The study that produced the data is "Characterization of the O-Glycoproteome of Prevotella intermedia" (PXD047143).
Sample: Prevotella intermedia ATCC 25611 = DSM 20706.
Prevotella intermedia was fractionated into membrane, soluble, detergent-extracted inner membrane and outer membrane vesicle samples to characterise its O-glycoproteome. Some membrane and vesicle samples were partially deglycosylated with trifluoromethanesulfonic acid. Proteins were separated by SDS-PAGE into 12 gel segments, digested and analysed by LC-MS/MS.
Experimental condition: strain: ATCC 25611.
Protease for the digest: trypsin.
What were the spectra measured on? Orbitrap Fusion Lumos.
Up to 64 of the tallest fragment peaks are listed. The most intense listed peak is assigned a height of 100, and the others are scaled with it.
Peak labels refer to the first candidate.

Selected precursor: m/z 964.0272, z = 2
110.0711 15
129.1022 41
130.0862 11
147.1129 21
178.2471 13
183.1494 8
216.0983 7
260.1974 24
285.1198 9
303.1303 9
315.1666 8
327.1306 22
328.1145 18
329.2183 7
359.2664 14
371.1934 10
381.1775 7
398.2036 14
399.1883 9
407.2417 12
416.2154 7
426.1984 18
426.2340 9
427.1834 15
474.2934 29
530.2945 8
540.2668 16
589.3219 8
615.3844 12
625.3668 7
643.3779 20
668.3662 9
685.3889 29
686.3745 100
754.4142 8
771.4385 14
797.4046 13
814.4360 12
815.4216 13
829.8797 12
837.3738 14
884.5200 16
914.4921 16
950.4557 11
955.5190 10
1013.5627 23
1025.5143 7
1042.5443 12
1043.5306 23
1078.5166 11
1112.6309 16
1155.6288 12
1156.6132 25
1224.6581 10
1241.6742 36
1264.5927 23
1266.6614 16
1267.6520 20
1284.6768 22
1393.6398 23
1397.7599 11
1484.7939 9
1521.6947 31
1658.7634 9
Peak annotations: {"y1+ +K": 147.1129, "y2+ +I": 260.1974, "y3+ +V": 359.2664, "y4+ +D": 474.2934, "y5+ +N[Deamidated]": 589.3219, "y6+ +P": 686.3745, "y7+ +E": 815.4216, "y8+ +V": 914.4921, "y9+ +E": 1043.5306, "y10+ +L": 1156.6132, "y11+ +Q": 1284.6768, "y12+ +I": 1397.7599, "y13+ +S": 1484.7939, "b3+ +KVT": 329.2183, "b5+ +NS": 530.2945, "b6+ +I": 643.3779, "b7+ +Q": 771.4385, "b8+ +L": 884.5200, "b9+ +E": 1013.5627, "b10+ +V": 1112.6309, "b11+ +E": 1241.6742, "y1-H2O+": 129.1022, "y1-NH3+": 130.0862, "y6-H2O+": 668.3662, "y7-H2O+": 797.4046, "y9-H2O+": 1025.5143, "y11-H2O+": 1266.6614, "y11-NH3+": 1267.6520, "b4-NH3+": 426.2340, "b6-H2O+": 625.3668, "b7-NH3+": 754.4142, "b11-NH3+": 1224.6581, "a6+": 615.3844, "precursor-NH3++": 955.5190, "int(TN)": 216.0983, "int(TNS-H2O)": 285.1198, "int(TNS)": 303.1303, "int(VTN)": 315.1666, "int(PN[Deamidated]D)": 328.1145, "int(QLE)": 371.1934, "int(TNSI)": 416.2154, "int(PN[Deamidated]DV)": 427.1834, "int(PN[Deamidated]DVI)": 540.2668}
Sequences that fit: {"KVTNSIQLEVEPN[Deamidated]DVIK": 0.99}
Modified residues: deamidation on N13 | Elemental formula: C84H143N21O30 | Theoretical neutral mass: 1926.0310 Da | Precursor mass error: +4.6 ppm | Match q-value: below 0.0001 | Stretches of unproven order: K1-T3